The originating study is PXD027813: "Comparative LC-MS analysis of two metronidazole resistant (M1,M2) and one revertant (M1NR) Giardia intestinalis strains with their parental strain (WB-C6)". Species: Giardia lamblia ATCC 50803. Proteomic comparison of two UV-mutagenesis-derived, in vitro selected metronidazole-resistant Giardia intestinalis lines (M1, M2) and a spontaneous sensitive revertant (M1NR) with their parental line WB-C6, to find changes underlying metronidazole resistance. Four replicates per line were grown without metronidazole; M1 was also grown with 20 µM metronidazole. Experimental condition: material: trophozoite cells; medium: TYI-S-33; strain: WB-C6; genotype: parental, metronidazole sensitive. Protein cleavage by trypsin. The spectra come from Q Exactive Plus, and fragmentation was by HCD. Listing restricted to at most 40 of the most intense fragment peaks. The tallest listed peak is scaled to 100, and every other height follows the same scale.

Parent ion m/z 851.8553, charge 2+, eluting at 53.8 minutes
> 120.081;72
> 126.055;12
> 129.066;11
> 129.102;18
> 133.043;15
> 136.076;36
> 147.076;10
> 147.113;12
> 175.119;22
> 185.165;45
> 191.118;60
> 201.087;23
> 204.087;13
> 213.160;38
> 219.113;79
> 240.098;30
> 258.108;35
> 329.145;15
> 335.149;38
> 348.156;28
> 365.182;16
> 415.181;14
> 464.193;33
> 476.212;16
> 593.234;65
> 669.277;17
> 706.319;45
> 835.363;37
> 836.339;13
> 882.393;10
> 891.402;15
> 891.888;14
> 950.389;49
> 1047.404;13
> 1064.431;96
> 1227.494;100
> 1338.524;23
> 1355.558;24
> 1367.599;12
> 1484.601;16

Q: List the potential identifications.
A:
* FAEQYNDEIEEC(+57.02)R (very strong)

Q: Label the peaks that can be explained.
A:
| m/z | ion |
|---|---|
| 120.081 | immonium F |
| 133.043 | immonium C(cam) |
| 136.076 | immonium Y |
| 175.119 | y1 |
| 191.118 | a2 |
| 201.087 | internal AE |
| 219.113 | b2 |
| 240.098 | internal EQ-H2O |
| 258.108 | internal EQ |
| 329.145 | internal AEQ |
| 335.149 | y2 |
| 348.156 | b3 |
| 464.193 | y3 |
| 476.212 | b4 |
| 593.234 | y4 |
| 669.277 | y10-H2O++ |
| 706.319 | y5 |
| 835.363 | y6 |
| 950.389 | y7 |
| 1047.404 | y8-NH3 |
| 1064.431 | y8 |
| 1227.494 | y9 |
| 1338.524 | y10-NH3 |
| 1355.558 | y10 |
| 1484.601 | y11 |

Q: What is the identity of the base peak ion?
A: The ion observed at m/z 1227.494 is y9. It represents the last 9 residues (YNDEIEECR), charge 1+.